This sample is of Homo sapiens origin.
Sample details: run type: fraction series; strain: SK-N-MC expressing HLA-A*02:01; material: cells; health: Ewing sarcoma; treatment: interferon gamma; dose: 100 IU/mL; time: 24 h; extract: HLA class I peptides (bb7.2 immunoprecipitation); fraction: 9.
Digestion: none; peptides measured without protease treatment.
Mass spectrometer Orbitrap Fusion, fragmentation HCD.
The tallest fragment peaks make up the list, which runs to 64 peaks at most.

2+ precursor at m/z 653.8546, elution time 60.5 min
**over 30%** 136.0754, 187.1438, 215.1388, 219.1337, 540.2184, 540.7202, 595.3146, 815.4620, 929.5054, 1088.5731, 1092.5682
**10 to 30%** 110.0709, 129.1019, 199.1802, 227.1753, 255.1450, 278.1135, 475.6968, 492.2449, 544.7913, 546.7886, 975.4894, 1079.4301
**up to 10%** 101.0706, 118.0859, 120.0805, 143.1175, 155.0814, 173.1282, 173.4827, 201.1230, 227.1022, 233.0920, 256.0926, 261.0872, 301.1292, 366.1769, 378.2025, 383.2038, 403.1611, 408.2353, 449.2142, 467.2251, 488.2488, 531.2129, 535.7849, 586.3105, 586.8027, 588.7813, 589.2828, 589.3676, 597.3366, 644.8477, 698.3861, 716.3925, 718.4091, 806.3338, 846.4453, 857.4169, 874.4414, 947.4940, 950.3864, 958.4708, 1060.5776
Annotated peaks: 118.0859 = y1 +V, 219.1337 = y2 +T, 589.3676 = y5 +RTI, 718.4091 = y6 +E, 815.4620 = y7 +P, 408.2353 = y7 2+, 929.5054 = y8 +N, 1092.5682 = y9 +Y, 546.7886 = y9 2+, 215.1388 = b2 +TL, 378.2025 = b3 +Y, 492.2449 = b4 +N, 874.4414 = b7 +PER, 975.4894 = b8 +T, 488.2488 = b8 2+, 1088.5731 = b9 +I, 544.7913 = b9 2+, 595.3146 = b10 2+ +T, 201.1230 = y2-H2O, 857.4169 = b7-NH3, 958.4708 = b8-NH3, 535.7849 = b9-H2O 2+, 586.3105 = b10-H2O 2+, 586.8027 = b10-NH3 2+, 187.1438 = a2, 846.4453 = a7, 947.4940 = a8, 1060.5776 = a9, 644.8477 = p-H2O 2+, 227.1022 = internal PE, 278.1135 = internal YN, 383.2038 = internal PER, 597.3366 = internal PERTI, 698.3861 = internal PERTIT, 136.0754 = immonium Y
First choice: TLYNPERTITV
Confidence: 0.99
PTMs: none
Formula: C58H95N15O19
Calculated monoisotopic mass: 1305.6929 Da
Error: +1.4 ppm
Matched intensity: 66%
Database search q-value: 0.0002
Measured neutral mass: 1305.695 Da
Order not fixed by the main ion series: T1-L2